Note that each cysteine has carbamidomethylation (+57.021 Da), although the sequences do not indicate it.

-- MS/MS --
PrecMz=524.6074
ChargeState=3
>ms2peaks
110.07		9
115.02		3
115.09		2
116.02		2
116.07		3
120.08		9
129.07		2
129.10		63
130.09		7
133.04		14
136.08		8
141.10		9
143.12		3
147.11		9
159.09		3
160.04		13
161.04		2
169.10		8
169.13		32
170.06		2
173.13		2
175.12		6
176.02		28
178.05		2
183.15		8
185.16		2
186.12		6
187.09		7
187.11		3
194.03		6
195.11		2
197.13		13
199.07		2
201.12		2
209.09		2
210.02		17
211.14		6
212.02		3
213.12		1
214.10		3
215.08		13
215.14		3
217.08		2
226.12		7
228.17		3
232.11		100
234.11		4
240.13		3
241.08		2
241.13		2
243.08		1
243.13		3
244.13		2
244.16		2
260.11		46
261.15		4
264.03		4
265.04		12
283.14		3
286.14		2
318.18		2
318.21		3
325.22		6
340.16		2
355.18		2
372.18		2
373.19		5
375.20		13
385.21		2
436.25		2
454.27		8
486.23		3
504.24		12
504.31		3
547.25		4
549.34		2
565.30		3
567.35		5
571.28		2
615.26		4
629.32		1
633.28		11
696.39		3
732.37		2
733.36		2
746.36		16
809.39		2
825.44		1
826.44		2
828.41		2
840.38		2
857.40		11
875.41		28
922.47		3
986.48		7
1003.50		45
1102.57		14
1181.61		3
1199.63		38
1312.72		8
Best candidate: CVIPVKELEEGGNK
ID confidence: confident, 99%
Mods: only the fixed ones
Elemental formula: C67H114N18O23S
Calculated monoisotopic mass: 1570.8025 Da
Share of listed intensity explained: 67%
Bond coverage: 12 of 13
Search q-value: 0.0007
From protein: WAP four-disulfide core domain protein 12 (WFDC12, Q8WWY7)
Protein positions: 70-83
Organism: Homo sapiens
Measured neutral mass: 1570.800 Da
Residues whose order the peaks leave open: C1-V2
Peak annotations: [(129.10, "y1-18"), (130.09, "y1-17"), (133.04, "a1"), (147.11, "y1"), (169.13, "internal-PV-28"), (183.15, "internal-IP-28"), (197.13, "internal-PV"), (211.14, "internal-IP"), (215.14, "internal-EL-28"), (228.17, "internal-VK"), (232.11, "a2"), (243.13, "internal-EL"), (244.13, "y2-17"), (260.11, "b2"), (261.15, "y2"), (318.18, "y3"), (325.22, "internal-PVK"), (355.18, "b3-18"), (373.19, "b3"), (375.20, "y4"), (454.27, "internal-PVKE"), (486.23, "y5-18"), (504.24, "y5"), (633.28, "y6"), (696.39, "internal-PVKELE"), (746.36, "y7"), (826.44, "b7"), (857.40, "y8-18"), (875.41, "y8"), (986.48, "y9-17"), (1003.50, "y9"), (1102.57, "y10"), (1181.61, "y11-18"), (1199.63, "y11"), (1312.72, "y12")]

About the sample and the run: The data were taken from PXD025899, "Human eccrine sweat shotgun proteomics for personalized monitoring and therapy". The sample was taken from Homo sapiens. Sample details: material: eccrine sweat; clinical group: healthy. Protein digestion was performed with trypsin. Mass spectrometer used: Q Exactive Plus. These are deconvoluted peaks, so an ion of higher charge, the precursor included, can appear at its 1+ m/z.